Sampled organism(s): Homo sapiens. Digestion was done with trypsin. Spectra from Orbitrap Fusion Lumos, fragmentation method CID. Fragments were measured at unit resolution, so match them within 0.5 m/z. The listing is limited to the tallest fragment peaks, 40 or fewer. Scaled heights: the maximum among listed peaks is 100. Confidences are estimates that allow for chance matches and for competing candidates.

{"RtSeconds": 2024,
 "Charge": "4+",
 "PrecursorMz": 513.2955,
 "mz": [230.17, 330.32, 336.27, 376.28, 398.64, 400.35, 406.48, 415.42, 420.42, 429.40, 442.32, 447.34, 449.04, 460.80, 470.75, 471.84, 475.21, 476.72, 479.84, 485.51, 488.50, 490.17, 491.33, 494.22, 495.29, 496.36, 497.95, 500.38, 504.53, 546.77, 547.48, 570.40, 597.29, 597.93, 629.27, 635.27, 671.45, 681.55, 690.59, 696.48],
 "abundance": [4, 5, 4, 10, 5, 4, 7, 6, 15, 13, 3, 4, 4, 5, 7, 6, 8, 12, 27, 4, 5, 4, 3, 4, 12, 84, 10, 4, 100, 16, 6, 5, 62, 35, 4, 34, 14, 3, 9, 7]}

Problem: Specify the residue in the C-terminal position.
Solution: K, lysine.

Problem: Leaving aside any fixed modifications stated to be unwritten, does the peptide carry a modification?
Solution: Yes, namely a TMT 6/10/11-plex tag on the N-terminus and a TMT 6/10/11-plex tag on K13.

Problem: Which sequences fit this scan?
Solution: [TMT6plex]-LLNTWTNRYPDAK[TMT6plex]
Assignment confidence: confident
Alternatives: nothing close

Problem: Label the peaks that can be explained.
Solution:
| m/z | ion |
|---|---|
| 376.28 | y1+ |
| 429.40 | y2-H2O+ or b5++ |
| 447.34 | y2+ |
| 479.84 | b6++ |
| 546.77 | y7++ |
| 570.40 | b3+ |
| 597.29 | y8++ |
| 671.45 | b4+ |
| 690.59 | y9++ |
| 696.48 | b9++ |

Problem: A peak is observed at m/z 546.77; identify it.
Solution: The ion observed at m/z 546.77 is y7++. It represents the last 7 residues (NRYPDAK), charge 2+.

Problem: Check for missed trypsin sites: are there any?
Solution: Yes, 1; the enzyme did not cut after R8.

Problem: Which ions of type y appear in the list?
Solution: y1, y2, y7, y8 and y9.

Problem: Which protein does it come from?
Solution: DNA-dependent protein kinase catalytic subunit (PRKDC, P78527), residues 3160 to 3172.